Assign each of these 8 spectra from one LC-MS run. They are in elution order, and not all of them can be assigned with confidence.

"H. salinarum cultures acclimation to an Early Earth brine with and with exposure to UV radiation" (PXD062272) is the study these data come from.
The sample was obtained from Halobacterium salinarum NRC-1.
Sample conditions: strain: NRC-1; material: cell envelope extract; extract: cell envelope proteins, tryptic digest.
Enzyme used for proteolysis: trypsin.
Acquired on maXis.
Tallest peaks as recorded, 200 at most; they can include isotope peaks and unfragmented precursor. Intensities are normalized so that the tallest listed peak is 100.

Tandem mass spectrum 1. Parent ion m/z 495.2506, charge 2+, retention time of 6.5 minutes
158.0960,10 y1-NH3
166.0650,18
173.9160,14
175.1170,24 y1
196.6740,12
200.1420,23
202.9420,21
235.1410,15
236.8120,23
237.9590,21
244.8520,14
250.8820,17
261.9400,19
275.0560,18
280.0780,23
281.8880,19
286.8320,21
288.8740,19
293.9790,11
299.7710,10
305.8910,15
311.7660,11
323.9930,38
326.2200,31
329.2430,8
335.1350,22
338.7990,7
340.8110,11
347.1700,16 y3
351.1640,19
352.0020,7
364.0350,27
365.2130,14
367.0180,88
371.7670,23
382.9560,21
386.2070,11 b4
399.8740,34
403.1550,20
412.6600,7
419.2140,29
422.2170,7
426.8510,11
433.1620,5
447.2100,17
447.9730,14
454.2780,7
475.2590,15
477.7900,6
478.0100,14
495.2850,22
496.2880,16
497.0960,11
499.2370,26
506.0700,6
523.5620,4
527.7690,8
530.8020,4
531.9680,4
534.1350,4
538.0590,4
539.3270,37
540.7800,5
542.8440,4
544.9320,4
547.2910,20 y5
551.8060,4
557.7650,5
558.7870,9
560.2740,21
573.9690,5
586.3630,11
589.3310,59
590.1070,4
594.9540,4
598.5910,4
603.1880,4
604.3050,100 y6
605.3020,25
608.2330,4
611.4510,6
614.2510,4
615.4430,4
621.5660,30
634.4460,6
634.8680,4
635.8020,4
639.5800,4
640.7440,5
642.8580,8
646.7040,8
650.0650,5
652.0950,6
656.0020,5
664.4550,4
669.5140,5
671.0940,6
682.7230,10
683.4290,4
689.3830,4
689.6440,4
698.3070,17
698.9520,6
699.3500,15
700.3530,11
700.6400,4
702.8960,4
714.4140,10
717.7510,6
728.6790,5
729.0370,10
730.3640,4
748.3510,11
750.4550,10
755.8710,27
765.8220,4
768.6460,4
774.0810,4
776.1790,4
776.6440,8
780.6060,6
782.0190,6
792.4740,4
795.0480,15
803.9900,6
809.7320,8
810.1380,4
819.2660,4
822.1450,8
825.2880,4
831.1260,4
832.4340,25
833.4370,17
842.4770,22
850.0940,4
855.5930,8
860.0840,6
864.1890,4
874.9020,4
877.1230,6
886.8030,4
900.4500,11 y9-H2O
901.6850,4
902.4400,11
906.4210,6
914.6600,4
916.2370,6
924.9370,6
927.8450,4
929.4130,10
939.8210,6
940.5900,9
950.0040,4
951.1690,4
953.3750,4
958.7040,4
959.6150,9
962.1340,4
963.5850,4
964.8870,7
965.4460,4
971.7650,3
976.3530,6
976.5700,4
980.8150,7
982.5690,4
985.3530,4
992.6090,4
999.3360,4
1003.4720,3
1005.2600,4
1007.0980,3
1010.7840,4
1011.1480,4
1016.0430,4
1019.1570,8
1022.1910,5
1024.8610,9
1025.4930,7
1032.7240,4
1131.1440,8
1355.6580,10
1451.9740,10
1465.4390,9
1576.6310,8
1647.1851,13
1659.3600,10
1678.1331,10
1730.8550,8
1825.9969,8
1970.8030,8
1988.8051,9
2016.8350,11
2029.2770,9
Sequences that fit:
1) ASNLGTVGDR (60%)

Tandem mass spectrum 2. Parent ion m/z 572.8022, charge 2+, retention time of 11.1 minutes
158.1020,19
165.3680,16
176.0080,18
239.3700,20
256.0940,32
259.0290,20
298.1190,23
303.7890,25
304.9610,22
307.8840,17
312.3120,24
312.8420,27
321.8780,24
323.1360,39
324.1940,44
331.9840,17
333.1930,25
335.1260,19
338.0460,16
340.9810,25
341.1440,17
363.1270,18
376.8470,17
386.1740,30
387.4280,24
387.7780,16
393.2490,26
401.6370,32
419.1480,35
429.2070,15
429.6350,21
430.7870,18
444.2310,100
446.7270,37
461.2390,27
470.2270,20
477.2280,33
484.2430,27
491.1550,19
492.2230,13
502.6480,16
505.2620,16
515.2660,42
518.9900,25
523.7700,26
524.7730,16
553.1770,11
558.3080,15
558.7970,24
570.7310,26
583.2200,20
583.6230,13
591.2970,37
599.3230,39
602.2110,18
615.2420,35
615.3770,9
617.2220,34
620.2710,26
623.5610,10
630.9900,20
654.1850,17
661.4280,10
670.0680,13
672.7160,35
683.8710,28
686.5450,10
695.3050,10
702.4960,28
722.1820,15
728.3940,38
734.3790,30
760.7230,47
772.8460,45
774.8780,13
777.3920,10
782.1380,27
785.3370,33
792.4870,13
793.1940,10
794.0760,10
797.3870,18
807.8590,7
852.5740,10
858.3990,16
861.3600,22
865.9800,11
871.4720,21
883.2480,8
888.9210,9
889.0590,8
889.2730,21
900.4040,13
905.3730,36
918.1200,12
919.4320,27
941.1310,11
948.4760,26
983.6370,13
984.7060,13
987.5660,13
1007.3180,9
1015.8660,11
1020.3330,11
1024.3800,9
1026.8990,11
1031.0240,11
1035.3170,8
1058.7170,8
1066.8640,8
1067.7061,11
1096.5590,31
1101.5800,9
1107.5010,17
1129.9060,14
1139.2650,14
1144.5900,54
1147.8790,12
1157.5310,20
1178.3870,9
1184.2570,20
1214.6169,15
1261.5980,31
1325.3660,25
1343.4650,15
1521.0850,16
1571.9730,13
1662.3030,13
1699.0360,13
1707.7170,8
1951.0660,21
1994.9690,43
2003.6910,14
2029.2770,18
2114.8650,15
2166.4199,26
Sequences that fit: no reliable match

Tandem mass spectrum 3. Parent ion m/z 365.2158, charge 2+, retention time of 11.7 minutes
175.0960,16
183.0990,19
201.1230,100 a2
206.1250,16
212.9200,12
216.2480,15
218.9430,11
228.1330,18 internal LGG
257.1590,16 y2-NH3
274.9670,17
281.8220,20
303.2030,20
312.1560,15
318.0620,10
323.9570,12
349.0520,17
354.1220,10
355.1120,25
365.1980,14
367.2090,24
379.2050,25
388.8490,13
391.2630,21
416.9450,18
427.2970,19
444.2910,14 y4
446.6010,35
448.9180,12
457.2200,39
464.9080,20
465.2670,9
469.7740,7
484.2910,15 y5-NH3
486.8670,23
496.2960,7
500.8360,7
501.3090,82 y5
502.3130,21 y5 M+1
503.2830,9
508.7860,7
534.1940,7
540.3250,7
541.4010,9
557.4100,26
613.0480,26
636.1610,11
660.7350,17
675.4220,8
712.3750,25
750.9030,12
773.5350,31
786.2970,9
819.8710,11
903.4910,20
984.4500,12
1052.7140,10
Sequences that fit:
1) DLGGLVR (60%)

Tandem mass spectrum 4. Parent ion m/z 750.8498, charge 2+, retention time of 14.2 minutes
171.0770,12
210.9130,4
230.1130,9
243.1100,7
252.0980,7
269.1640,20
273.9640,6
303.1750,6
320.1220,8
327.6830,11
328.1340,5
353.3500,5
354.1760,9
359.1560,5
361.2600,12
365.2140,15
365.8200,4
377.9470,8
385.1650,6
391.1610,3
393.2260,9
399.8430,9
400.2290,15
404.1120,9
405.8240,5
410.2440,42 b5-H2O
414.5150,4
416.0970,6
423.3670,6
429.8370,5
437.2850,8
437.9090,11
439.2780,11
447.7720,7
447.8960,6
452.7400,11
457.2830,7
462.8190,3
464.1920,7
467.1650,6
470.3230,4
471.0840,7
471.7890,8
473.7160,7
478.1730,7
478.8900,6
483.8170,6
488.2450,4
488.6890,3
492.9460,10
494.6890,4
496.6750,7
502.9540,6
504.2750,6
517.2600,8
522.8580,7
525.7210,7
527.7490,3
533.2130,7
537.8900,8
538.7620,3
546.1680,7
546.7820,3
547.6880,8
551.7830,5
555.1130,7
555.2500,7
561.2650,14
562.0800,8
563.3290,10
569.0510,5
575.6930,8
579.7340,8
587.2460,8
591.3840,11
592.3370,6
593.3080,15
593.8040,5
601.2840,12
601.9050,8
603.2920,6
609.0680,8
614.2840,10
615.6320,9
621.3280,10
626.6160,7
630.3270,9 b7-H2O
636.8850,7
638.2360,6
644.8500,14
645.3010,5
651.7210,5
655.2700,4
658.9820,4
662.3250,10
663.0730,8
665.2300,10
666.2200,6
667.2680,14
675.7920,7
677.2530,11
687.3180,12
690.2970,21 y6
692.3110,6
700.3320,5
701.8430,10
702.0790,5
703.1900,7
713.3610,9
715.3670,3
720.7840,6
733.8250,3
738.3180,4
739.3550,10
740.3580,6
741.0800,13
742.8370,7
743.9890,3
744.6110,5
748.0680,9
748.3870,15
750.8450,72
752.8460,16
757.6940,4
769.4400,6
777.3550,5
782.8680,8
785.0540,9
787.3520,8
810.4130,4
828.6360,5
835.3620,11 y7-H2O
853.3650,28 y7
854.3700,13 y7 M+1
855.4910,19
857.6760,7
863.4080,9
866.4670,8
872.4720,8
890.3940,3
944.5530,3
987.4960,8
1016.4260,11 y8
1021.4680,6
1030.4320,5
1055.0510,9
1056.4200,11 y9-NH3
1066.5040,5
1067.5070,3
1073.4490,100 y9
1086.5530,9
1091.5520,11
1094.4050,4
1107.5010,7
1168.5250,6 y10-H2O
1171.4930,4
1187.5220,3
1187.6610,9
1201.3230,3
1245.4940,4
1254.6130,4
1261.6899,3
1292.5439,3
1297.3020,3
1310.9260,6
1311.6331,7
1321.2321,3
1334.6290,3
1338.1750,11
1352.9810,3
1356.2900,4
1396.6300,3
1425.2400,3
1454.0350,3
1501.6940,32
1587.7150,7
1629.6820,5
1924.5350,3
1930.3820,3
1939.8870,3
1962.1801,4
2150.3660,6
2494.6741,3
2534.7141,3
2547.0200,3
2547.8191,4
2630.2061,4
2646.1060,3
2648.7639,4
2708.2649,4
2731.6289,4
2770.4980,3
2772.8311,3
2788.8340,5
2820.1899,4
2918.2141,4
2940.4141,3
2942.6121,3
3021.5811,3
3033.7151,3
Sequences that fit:
1) AGSVLGYYSPSEDR (85%)

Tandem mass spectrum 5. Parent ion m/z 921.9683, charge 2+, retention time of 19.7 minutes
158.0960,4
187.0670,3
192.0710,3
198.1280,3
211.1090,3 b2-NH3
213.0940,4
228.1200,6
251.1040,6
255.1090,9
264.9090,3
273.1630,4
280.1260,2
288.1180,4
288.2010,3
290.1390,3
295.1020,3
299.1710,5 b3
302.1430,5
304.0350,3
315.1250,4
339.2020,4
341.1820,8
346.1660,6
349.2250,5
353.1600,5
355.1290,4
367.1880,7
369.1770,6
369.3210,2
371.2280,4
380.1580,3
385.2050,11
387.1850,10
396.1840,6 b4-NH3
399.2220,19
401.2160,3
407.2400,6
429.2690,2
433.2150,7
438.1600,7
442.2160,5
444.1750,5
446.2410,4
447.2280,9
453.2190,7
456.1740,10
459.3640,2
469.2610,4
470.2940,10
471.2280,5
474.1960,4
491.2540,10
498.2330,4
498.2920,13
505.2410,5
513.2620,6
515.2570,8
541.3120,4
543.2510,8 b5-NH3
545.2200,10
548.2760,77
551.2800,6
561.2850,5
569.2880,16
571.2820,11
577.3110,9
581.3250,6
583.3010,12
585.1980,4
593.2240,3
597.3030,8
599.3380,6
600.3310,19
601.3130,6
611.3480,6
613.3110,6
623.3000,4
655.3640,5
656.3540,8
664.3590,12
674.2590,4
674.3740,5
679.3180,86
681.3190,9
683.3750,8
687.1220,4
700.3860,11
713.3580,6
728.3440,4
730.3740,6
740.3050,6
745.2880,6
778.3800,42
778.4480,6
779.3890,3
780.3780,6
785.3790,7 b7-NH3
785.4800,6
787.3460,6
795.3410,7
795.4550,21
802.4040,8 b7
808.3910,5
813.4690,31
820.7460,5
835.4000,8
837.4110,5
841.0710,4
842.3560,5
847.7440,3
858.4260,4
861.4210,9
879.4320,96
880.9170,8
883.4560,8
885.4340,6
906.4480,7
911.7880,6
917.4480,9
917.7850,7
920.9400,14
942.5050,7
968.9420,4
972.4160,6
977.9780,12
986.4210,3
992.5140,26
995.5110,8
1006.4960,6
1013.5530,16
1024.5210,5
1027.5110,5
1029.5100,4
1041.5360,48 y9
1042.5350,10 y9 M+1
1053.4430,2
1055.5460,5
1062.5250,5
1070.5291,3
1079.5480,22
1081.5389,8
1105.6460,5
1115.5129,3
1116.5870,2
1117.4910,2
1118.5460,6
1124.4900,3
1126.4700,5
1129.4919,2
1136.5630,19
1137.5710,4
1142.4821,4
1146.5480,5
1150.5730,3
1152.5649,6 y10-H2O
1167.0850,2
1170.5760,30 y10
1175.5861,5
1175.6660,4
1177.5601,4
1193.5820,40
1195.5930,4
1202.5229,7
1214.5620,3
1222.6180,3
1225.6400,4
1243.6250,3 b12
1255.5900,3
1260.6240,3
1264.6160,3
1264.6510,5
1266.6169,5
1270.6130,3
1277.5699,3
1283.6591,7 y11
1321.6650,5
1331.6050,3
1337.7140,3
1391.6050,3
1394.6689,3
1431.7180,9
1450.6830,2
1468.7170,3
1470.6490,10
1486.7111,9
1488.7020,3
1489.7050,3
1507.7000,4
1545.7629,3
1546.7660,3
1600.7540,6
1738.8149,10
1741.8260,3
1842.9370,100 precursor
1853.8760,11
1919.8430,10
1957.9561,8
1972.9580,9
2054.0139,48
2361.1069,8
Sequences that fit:
1) LNANFIEPGSLSYVYR (90%)

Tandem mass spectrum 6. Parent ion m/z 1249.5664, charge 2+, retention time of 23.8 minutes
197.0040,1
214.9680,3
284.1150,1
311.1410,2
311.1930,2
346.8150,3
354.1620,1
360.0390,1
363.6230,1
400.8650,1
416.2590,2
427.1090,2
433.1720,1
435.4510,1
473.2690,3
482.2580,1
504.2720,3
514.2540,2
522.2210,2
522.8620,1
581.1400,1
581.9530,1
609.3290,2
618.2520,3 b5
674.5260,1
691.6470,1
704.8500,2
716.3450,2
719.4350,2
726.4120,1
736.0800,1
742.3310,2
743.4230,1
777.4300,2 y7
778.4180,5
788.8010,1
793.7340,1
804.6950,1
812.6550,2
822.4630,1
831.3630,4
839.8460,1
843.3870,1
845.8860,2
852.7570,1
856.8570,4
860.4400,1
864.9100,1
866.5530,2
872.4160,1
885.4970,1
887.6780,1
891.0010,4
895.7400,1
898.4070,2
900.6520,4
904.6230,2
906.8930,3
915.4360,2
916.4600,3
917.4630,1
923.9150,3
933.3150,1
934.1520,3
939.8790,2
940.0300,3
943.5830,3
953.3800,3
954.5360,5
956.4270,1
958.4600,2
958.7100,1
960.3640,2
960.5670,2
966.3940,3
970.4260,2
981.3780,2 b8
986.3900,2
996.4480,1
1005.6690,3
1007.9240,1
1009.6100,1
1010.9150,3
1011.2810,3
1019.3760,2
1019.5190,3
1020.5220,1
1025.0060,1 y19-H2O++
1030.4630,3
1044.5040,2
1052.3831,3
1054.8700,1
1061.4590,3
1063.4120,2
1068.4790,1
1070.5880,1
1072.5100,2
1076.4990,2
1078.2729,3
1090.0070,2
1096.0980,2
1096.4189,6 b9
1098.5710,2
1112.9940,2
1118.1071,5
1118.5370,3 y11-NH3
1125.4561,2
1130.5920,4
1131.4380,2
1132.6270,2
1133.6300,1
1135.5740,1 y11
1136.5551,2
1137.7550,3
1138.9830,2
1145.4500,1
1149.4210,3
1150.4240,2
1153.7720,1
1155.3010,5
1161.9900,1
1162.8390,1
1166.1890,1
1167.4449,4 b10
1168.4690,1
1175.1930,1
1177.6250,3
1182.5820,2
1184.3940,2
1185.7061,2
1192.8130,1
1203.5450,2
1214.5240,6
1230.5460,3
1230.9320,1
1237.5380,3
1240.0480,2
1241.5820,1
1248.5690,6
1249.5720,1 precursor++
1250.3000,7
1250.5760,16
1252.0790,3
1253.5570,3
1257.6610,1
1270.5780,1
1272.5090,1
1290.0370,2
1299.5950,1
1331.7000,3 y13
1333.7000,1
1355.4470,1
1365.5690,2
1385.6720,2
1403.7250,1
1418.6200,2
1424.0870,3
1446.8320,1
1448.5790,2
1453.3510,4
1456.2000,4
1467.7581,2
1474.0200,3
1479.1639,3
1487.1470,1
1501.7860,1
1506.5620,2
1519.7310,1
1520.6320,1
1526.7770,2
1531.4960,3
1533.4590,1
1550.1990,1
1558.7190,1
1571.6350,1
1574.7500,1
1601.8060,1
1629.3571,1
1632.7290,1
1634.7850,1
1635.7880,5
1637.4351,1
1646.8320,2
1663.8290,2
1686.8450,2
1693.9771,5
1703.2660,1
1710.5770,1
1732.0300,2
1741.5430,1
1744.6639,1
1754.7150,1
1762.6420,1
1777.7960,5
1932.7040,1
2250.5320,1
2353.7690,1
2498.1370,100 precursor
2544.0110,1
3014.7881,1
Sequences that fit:
1) SQDTWTFDDAPVDSGVFGELVGR (45%)

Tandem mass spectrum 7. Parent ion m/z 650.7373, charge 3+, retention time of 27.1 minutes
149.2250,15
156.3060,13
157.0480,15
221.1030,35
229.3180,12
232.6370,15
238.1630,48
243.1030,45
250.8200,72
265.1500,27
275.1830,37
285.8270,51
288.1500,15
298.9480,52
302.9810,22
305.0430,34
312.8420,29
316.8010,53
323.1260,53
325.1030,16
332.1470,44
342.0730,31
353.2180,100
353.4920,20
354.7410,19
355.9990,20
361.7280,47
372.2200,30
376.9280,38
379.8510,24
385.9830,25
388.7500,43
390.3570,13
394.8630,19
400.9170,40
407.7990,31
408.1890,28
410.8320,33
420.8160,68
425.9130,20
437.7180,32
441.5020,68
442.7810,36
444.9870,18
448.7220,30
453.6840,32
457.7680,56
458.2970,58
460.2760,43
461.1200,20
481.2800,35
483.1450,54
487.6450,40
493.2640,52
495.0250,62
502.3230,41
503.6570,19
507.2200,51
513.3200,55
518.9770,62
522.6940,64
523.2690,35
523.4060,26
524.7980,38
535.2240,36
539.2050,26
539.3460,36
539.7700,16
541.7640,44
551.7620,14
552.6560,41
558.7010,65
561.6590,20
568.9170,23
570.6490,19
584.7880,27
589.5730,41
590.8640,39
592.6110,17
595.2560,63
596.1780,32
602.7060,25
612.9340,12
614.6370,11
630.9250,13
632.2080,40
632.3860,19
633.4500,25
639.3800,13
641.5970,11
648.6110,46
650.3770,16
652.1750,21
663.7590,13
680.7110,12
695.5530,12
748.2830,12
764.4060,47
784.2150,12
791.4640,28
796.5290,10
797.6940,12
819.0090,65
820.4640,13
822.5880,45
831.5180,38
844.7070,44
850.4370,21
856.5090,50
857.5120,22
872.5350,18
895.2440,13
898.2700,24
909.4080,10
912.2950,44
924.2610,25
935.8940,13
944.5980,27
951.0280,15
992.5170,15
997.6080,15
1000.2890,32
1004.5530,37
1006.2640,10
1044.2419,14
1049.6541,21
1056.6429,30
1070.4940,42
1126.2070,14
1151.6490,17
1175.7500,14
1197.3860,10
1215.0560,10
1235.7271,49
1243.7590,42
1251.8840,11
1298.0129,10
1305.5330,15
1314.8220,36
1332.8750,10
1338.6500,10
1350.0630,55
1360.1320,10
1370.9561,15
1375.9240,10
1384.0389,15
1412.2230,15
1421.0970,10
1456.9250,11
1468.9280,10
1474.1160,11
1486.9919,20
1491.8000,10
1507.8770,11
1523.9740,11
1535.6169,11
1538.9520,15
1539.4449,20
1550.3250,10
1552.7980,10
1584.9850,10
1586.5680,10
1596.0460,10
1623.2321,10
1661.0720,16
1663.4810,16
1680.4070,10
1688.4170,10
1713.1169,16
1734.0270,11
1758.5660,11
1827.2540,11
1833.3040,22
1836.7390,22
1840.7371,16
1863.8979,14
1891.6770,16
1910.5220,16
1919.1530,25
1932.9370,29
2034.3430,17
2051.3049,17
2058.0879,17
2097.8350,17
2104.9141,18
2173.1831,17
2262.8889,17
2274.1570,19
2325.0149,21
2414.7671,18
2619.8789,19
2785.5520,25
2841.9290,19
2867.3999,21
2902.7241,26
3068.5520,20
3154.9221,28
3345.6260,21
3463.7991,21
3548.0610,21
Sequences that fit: unknown

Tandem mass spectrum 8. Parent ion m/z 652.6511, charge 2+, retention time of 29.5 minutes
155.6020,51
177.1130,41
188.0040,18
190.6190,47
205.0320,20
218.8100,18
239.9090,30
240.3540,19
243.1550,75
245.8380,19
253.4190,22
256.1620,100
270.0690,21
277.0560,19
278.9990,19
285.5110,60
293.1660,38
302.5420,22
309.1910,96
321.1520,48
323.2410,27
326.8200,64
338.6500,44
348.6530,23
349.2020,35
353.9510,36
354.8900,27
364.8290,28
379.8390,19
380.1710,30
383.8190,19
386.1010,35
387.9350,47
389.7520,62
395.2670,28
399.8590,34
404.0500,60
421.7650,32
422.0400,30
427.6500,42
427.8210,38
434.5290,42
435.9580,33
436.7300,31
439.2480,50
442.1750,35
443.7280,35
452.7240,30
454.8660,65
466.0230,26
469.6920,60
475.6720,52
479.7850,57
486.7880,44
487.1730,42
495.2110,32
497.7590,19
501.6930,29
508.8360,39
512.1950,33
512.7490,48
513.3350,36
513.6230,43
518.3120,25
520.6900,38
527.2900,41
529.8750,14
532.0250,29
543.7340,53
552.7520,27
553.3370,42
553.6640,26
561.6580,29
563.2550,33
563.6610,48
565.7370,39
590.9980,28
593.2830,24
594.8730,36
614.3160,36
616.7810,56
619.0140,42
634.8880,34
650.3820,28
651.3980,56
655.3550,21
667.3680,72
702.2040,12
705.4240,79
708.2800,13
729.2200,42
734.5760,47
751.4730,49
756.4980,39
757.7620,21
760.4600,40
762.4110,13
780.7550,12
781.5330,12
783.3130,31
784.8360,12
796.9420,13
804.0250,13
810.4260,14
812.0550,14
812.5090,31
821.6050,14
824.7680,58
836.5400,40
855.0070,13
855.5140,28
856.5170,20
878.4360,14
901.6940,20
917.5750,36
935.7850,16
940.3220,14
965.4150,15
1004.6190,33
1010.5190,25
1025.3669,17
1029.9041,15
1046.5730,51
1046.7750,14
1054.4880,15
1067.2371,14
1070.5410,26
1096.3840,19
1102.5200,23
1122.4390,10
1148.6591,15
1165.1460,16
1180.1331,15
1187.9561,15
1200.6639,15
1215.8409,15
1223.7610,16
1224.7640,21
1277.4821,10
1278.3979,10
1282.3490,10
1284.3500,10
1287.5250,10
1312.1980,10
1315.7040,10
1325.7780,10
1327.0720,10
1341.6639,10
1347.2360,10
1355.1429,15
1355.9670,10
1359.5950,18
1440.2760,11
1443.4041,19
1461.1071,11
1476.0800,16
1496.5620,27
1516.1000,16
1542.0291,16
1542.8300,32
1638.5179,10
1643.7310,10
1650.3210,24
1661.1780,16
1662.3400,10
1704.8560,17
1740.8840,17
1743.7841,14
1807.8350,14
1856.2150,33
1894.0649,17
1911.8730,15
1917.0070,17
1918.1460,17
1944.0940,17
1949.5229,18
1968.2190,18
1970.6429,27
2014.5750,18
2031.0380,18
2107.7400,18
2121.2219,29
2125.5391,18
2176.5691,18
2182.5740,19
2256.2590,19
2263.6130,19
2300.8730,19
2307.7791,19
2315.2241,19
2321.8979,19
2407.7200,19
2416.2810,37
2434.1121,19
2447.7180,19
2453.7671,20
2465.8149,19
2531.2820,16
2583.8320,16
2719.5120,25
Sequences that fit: not identified